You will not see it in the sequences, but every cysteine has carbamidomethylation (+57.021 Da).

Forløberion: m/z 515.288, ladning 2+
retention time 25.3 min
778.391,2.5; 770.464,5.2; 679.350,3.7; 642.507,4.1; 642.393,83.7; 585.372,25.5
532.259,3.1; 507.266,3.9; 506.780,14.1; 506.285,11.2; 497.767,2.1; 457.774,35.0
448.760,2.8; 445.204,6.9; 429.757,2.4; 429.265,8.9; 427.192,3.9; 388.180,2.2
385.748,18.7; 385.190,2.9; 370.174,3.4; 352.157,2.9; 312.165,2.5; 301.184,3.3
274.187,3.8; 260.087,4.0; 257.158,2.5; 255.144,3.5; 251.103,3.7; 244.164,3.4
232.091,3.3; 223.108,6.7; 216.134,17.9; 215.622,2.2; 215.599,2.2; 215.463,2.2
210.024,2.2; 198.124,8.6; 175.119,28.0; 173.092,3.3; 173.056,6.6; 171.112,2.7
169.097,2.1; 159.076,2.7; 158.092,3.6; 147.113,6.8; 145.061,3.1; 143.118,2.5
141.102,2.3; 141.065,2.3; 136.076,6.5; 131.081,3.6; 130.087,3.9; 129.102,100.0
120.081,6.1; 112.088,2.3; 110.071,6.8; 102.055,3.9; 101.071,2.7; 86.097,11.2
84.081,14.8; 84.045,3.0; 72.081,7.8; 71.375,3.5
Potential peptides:
1. DGSKGPTLVR - 0.99
PTMs: none | Monoisotopic mass: 1028.5615 Da | Explained intensity: 60% | Backbone bonds with an ion: 7 of 9 | Protein match: Cytochrome c peroxidase, mitochondrial (Esi_0009_0009, D8LTK5) | Protein positions: 108-117 | Precursor neutral mass: 1028.561 Da
Annotation:
  72.081 V immonium
  84.081 K-NH3 immonium
  86.097 L/I immonium
  112.088 R-NH3 immonium
  145.061 a2
  158.092 y1-NH3
  173.056 b2
  175.119 y1
  198.124 internal SK-H2O
  216.134 internal SK
  223.108 b5++
  232.091 a3
  257.158 y2-NH3
  260.087 b3
  274.187 y2
  370.174 b4-H2O
  385.748 y7++
  388.180 b4
  427.192 b5-H2O
  429.265 y8++
  445.204 b5
  457.774 y9++
  506.285 p-H2O++
  506.780 p-NH3++
  585.372 y5
  642.393 y6

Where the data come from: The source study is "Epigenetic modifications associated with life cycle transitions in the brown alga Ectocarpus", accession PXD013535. The specimen is from Ectocarpus siliculosus. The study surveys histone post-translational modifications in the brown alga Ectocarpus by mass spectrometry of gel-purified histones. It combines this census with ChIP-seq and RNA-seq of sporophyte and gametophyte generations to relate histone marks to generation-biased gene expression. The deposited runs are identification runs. Recorded for this sample: strain: Ec32; material: histones from isolated nuclei; extract: acid-extracted histones, SDS-PAGE gel band, protease digest. For digestion, trypsin was used. Acquisition details: instrument Q Exactive HF-X, fragmentation HCD.